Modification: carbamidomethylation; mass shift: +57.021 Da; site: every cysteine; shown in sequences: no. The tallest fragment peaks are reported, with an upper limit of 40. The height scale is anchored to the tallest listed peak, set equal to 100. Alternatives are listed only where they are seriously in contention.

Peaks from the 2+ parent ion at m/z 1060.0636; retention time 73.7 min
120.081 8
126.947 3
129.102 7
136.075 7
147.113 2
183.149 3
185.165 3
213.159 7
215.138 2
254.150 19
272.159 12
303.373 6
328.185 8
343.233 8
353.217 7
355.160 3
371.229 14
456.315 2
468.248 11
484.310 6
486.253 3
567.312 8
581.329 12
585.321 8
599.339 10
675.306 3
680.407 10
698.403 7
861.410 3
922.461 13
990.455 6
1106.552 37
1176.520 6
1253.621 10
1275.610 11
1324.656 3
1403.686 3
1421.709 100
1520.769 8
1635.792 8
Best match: GTIVLDVPAFPSPTYEWVK [99%]
Precursor mass error: +4.2 ppm | Bond coverage: 10 of 18 | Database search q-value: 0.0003 | Observed mass: 2118.113 Da | Residues whose order the peaks leave open: G1-I3, P11-S12, P13-V18
Ion assignments:
mz,ion
147.113,y1
922.461,y7
1106.552,y9
1253.621,y10
1324.656,y11
1421.709,y12
1520.769,y13
1635.792,y14
272.159,b3
371.229,b4
484.310,b5
599.339,b6
698.403,b7
129.102,y1-H2O
1403.686,y12-H2O
254.150,b3-H2O
353.217,b4-H2O
581.329,b6-H2O
680.407,b7-H2O
343.233,a4
456.315,a5
185.165,internal IV-CO
213.159,internal IV
215.138,internal TI
328.185,internal VLD
120.081,Imm-F
136.075,Imm-Y

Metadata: The digestion used trypsin. Dissociation method: HCD.